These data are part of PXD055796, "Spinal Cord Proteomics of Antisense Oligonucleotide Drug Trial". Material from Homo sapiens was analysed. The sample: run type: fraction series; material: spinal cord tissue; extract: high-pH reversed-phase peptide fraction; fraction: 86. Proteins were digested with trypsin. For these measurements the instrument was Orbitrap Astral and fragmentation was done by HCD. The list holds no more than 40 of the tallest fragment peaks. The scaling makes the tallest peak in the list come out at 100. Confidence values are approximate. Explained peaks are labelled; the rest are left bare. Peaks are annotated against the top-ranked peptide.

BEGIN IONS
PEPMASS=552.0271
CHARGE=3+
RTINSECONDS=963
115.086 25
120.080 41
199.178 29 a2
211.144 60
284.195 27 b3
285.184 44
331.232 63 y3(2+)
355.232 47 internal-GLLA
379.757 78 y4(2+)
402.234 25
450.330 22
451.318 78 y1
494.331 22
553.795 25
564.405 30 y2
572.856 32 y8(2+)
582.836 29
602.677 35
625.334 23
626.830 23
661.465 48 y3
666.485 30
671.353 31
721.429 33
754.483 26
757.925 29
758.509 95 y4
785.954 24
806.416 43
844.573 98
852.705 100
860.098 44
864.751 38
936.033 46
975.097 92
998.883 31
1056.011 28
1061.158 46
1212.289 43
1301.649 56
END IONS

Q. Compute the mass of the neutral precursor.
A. It comes to 1653.059 Da, via (m/z − 1.00728) × 3.

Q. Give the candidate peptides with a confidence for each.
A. ILGLLAAMLPPLK[TMTpro]
Conf.: 0.99

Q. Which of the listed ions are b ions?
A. b3.